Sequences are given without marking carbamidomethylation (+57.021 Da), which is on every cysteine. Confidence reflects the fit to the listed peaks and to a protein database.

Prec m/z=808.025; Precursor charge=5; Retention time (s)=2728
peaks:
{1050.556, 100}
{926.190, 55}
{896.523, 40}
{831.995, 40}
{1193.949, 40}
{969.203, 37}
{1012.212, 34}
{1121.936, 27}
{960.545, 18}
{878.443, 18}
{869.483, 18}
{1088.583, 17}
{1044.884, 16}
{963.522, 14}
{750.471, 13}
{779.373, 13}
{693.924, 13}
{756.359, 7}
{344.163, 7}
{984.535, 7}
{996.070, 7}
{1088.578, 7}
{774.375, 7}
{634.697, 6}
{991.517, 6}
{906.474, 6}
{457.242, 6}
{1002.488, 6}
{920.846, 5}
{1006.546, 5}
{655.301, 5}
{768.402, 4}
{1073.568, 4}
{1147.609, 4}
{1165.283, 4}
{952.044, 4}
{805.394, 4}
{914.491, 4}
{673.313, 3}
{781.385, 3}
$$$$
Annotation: {"693.924": "y12++", "750.471": "y13++", "831.995": "y14++", "896.523": "y15++", "960.545": "y16++", "996.070": "y17++", "1147.609": "y20++", "869.483": "y23+++", "926.190": "y25+++", "969.203": "y26+++", "1012.212": "y27+++", "1050.556": "y28+++", "1121.936": "y30+++", "1193.949": "y32+++", "344.163": "b3", "457.242": "b4", "673.313": "b6", "774.375": "b7", "1002.488": "b9", "952.044": "y16-NH3++", "655.301": "b6-H2O", "756.359": "b7-H2O"}
Interpretation: TQNLSETIDEEGLGRVSSEAQEYILRLQSQLSSVKK
Confidence in the match: fairly high
Mods: none
Formula: C171H287N49O63
Calculated mass: 4035.0760 Da
Explained intensity: 77%
Bonds covered: 16 of 35
Measured neutral mass: 4035.089 Da
Order taken from the database: T1-N3, S5-E6, G12-L13, G14-V16, S17-E19, L25-K36

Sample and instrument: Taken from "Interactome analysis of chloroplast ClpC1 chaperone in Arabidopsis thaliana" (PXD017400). Sample: Arabidopsis thaliana. Digest: trypsin. Run on Q Exactive.